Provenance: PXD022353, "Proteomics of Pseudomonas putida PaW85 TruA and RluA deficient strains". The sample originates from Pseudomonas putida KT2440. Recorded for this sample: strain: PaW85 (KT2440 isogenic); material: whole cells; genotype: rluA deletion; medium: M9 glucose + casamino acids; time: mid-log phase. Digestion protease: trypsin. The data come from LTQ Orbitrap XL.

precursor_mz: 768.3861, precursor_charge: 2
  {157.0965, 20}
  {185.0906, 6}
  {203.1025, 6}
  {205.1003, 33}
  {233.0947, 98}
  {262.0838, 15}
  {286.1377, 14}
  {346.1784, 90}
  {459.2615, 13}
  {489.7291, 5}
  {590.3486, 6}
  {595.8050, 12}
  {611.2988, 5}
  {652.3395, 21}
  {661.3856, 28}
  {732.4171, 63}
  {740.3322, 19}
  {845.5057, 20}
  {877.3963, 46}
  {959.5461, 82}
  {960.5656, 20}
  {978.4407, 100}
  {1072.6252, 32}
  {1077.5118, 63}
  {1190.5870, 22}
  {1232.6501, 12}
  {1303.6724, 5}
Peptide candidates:
* TMIIVTHEMSFAR: weak
* TMLLVTHEMSFAR: weak
* TMILVTHEM[Oxidation]AFAR: very weak
Neutral mass: 1534.758 Da
Peak labels, assuming the first:
  {157.0965, 20} [unassigned]
  {185.0906, 6} [unassigned]
  {203.1025, 6} [unassigned]
  {205.1003, 33} [a2+]
  {233.0947, 98} [b2+]
  {262.0838, 15} [unassigned]
  {286.1377, 14} [unassigned]
  {346.1784, 90} [b3+]
  {459.2615, 13} [b4+]
  {489.7291, 5} [y8++]
  {590.3486, 6} [unassigned]
  {595.8050, 12} [y10++]
  {611.2988, 5} [y5+]
  {652.3395, 21} [y11++]
  {661.3856, 28} [unassigned]
  {732.4171, 63} [unassigned]
  {740.3322, 19} [y6+]
  {845.5057, 20} [unassigned]
  {877.3963, 46} [y7+]
  {959.5461, 82} [unassigned]
  {960.5656, 20} [unassigned]
  {978.4407, 100} [y8+]
  {1072.6252, 32} [unassigned]
  {1077.5118, 63} [y9+]
  {1190.5870, 22} [y10+]
  {1232.6501, 12} [unassigned]
  {1303.6724, 5} [y11+]